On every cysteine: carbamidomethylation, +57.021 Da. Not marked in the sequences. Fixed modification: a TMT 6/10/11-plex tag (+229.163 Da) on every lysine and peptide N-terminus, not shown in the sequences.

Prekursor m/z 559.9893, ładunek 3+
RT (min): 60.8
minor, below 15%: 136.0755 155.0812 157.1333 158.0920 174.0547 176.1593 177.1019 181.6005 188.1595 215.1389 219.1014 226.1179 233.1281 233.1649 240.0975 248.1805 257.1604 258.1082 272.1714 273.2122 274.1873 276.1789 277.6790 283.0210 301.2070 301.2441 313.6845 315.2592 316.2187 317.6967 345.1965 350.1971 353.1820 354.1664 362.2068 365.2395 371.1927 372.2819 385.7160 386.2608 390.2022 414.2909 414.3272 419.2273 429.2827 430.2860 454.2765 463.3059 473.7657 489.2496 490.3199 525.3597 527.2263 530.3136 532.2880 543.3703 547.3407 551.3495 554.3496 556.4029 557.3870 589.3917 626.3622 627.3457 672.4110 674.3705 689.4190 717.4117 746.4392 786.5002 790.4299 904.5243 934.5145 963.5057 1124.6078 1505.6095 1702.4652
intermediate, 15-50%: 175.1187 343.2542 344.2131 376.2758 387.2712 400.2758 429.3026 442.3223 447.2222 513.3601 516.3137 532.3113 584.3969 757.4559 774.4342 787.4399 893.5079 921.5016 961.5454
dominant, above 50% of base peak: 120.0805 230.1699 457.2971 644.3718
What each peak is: 175.12 = y1 +R, 274.19 = y2 +V, 387.27 = y3 +L, 516.31 = y4 +E, 644.37 = y5 +Q, 757.46 = y6 +I, 904.52 = y7 +F, 961.55 = y8 +G, 1124.61 = y9 +Y, 344.21 = b1 +N, 457.30 = b2 +L, 554.35 = b3 +P, 717.41 = b4 +Y, 774.43 = b5 +G, 921.50 = b6 +F, 158.09 = y1-NH3, 257.16 = y2-NH3, 626.36 = y5-H2O, 627.35 = y5-NH3, 313.68 = y5-H2O++, 316.22 = a1, 429.30 = a2, 689.42 = a4, 746.44 = a5, 893.51 = a6, 240.10 = internal QE-H2O, 258.11 = internal QE, 353.18 = internal IQE-H2O, 371.19 = internal IQE, 120.08 = imm(F), 136.08 = imm(Y), 230.17 = intact tag
Peptide: NLPYGFIQELVR (99%)
Chemical formula: C76[13C]4H125N18[15N]O20; Precursor mass error: +0.5 ppm; Intensity explained: 58%; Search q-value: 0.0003; Neutral mass: 1676.946 Da; Residues whose order the peaks leave open: none

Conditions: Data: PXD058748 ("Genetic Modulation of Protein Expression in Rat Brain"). Sample: Rattus norvegicus. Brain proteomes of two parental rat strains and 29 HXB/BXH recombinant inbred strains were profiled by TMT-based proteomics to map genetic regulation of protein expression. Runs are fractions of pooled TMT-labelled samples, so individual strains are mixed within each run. Sample details: material: whole brain. The sample was digested using trypsin. Tandem mass spectra were obtained on Orbitrap Fusion by means of HCD fragmentation.